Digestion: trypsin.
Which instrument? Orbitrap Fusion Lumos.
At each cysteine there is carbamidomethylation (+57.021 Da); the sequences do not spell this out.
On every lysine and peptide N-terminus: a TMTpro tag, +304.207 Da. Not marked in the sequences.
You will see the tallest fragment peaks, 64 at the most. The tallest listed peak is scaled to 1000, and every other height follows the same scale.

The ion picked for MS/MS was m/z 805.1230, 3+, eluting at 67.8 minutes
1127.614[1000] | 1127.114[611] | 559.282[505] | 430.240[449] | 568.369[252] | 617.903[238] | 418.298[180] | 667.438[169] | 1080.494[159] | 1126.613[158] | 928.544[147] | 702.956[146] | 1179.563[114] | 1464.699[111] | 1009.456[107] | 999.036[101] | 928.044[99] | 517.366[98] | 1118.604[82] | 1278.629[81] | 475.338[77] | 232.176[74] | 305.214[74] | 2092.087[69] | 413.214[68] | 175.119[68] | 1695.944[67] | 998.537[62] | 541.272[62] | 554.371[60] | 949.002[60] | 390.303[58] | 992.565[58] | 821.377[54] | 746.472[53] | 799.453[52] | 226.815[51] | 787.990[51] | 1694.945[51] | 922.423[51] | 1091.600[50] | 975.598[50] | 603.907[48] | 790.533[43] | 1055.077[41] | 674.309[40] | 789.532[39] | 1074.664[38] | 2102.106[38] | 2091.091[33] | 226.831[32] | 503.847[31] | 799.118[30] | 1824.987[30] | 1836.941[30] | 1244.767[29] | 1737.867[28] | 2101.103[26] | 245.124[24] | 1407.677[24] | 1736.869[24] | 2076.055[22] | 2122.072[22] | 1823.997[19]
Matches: {"LVKGEVVASTFDEPASR": "confident"}
Modified residues: only the fixed ones; Formula: C95[13C]14H179N23[15N]4O33; Monoisotopic mass: 2412.3510 Da; Intensity explained: 58%; Cleavages seen: 14 of 16; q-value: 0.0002; Measured neutral mass: 2412.347 Da; Residues the ladder does not order: P14-S16
Peaks accounted for:
175.119 → y1
430.240 → y4
559.282 → y5
674.309 → y6
821.377 → y7
922.423 → y8
1009.456 → y9
1080.494 → y10
1179.563 → y11
1278.629 → y12
1407.677 → y13
1464.699 → y14
949.002 → y15++
998.537 → y16++
418.298 → b1
517.366 → b2
475.338 → b3++
503.847 → b4++
568.369 → b5++
617.903 → b6++
667.438 → b7++
702.956 → b8++
746.472 → b9++
928.044 → b12++
992.565 → b13++
245.124 → y2-NH3
413.214 → y4-NH3
541.272 → y5-H2O
787.990 → b10-H2O++
390.303 → a1
799.118 → p-H2O+++
799.453 → p-NH3+++
305.214 → tag ion
928.544 → b12++ isotope
999.036 → y16++ isotope